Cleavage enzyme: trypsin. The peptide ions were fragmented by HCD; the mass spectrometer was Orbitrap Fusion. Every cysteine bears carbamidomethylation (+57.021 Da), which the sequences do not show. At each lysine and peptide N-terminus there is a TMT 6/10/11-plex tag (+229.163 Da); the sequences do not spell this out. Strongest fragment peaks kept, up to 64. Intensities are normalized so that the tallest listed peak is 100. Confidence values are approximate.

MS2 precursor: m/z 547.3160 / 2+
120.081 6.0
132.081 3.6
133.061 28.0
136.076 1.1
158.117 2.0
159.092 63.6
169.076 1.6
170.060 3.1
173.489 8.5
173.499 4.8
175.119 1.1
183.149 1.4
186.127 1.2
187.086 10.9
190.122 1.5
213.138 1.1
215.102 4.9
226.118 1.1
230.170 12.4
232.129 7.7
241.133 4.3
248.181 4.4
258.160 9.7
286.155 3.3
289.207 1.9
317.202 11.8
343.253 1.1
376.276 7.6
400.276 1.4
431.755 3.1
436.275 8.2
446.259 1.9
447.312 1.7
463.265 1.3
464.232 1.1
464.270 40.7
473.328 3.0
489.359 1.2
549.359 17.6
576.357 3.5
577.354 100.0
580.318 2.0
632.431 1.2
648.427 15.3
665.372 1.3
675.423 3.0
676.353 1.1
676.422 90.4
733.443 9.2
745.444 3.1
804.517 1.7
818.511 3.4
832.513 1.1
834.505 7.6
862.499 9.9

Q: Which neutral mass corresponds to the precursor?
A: 1092.617 Da, calculated as (m/z − 1.00728) × 2.

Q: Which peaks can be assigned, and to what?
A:
  133.061 y1 +N
  232.129 y2 +V
  317.202 b1 +S
  464.270 b2 +F
  577.354 b3 +L
  676.422 b4 +V
  862.499 b5 +W
  215.102 y2-NH3
  446.259 b2-H2O
  289.207 a1
  436.275 a2
  549.359 a3
  648.427 a4
  834.505 a5
  258.160 internal VW-CO
  286.155 internal VW
  120.081 Imm-F
  159.092 Imm-W
  230.170 cleaved tag

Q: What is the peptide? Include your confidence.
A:
  SFLVWVN (0.98)

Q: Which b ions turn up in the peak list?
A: b1, b2, b3, b4 and b5.

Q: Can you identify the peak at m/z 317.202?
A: The ion at m/z 317.202 is b1, corresponding to the first residue (S), charge 1+.